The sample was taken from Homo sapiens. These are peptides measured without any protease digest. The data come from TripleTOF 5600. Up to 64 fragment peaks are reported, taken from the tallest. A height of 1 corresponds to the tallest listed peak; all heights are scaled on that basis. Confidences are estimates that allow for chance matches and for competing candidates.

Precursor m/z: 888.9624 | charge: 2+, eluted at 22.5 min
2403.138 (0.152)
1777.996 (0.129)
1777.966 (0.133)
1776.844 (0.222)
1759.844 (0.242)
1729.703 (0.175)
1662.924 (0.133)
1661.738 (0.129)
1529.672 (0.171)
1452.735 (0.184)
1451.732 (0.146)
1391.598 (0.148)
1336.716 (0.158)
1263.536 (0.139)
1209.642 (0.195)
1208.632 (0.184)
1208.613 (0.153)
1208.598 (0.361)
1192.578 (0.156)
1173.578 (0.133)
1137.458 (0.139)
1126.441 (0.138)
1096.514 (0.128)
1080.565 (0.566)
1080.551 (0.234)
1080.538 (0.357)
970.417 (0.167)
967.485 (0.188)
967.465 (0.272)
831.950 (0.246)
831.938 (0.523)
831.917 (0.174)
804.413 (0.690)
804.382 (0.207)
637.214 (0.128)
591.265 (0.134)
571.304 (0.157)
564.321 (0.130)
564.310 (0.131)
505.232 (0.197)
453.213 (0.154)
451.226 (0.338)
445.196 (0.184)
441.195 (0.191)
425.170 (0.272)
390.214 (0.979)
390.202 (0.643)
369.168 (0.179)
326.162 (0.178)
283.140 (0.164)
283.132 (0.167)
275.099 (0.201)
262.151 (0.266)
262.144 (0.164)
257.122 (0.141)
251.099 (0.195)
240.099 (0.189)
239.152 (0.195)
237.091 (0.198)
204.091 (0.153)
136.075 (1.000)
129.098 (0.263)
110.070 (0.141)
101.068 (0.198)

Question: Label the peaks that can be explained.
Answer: 390.214 (y3); 505.232 (y4); 804.413 (y6); 967.465 (y7); 1080.551 (y8); 1208.613 (y9); 1336.716 (y10); 1451.732 (y11); 326.162 (b3); 441.195 (b4); 571.304 (b9-H2O²⁺); 136.075 (immonium Y); 1452.735 (y11+i)

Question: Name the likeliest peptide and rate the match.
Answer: DPLDKQLYWIDSRQ
Reliability: 99%

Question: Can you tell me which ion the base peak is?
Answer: m/z: 136.075 | Ion: immonium Y | Description: the immonium ion of tyrosine

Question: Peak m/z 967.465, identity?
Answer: At m/z 967.465 the ion is y7, which denotes the last 7 residues (YWIDSRQ), charge 1+.